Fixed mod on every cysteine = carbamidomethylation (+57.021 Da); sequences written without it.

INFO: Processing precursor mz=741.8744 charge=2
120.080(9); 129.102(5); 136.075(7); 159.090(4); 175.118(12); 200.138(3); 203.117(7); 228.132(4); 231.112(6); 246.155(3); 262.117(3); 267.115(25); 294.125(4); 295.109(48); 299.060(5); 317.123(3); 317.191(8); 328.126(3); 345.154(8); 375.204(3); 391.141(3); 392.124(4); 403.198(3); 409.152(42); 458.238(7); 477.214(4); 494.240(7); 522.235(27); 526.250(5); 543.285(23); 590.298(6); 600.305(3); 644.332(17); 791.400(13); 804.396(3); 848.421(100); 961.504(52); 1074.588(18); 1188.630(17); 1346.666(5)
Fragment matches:
* 175.118 = y1
* 246.155 = y2
* 317.191 = y3
* 543.285 = y5
* 644.332 = y6
* 791.400 = y7
* 848.421 = y8
* 961.504 = y9
* 1074.588 = y10
* 1188.630 = y11
* 295.109 = b2
* 409.152 = b3
* 522.235 = b4
* 231.112 = b2-64
* 345.154 = b3-64
* 391.141 = b3-18
* 392.124 = b3-17
* 458.238 = b4-64
* 267.115 = a2
* 494.240 = a4
* 200.138 = internal-NL-28
* 228.132 = internal-NL
* 262.117 = internal-FN
* 403.198 = internal-GFTP
* 120.080 = immonium F
Leading candidate: M(ox)FNLLGFTPEAAR [confident, 99%]
Calculated mass: 1481.7337 Da | Matched intensity: 87% | Bonds covered: 10 of 12 | Measured neutral mass: 1481.734 Da

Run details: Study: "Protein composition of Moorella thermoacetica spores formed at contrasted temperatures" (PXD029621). Species sampled: Moorella thermoacetica ATCC 39073. Experimental condition: strain: ATCC 39073; material: spores; treatment: sporulation at 55 °C; medium: meat liver agar; extract: total spore protein extract. enzyme=trypsin. The spectra come from Exactive Plus, and fragmentation was by HCD.